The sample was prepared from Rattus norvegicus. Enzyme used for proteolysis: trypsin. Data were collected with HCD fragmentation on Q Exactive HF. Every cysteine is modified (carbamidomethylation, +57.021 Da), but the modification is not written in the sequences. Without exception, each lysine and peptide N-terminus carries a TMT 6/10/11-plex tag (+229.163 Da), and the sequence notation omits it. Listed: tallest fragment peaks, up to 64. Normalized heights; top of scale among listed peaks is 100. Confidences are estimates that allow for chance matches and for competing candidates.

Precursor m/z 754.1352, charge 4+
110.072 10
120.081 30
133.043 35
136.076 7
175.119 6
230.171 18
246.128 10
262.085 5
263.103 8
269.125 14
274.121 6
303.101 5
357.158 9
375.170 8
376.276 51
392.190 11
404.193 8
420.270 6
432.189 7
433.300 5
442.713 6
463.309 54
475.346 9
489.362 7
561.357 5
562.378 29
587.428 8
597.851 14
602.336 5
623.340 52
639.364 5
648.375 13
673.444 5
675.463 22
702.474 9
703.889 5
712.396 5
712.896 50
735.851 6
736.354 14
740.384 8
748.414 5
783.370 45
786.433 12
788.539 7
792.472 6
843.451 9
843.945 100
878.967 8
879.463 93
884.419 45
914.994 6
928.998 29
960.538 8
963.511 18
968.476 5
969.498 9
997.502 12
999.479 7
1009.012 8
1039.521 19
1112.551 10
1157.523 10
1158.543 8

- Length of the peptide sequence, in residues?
  Residues: 19.

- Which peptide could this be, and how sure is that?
  KPESFFTEFDAVCLTCCSK (prob. 99%)

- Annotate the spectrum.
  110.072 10 ?
120.081 30 Imm-F
133.043 35 Imm-C(cam)
136.076 7 ?
175.119 6 ?
230.171 18 intact tag
246.128 10 int(CL-CO)
262.085 5 int(TC)
263.103 8 int(FD)
269.125 14 ?
274.121 6 int(CL)
303.101 5 ?
357.158 9 int(CLT-H2O)
375.170 8 int(CLT)
376.276 51 y1
392.190 11 y4^2
404.193 8 ?
420.270 6 ?
432.189 7 ?
433.300 5 ?
442.713 6 y5^2
463.309 54 y2
475.346 9 ?
489.362 7 ?
561.357 5 ?
562.378 29 ?
587.428 8 b1
597.851 14 b6^2
602.336 5 ?
623.340 52 y3
639.364 5 b7-H2O^2
648.375 13 b7^2
673.444 5 ?
675.463 22 ?
702.474 9 ?
703.889 5 b8-H2O^2
712.396 5 ?
712.896 50 b8^2
735.851 6 ?
736.354 14 ?
740.384 8 ?
748.414 5 ?
783.370 45 y4
786.433 12 b9^2
788.539 7 ?
792.472 6 ?
843.451 9 ?
843.945 100 b10^2
878.967 8 ?
879.463 93 b11^2
884.419 45 y5
914.994 6 ?
928.998 29 b12^2
960.538 8 ?
963.511 18 ?
968.476 5 ?
969.498 9 ?
997.502 12 y6
999.479 7 ?
1009.012 8 b13^2
1039.521 19 ?
1112.551 10 ?
1157.523 10 y7
1158.543 8 ?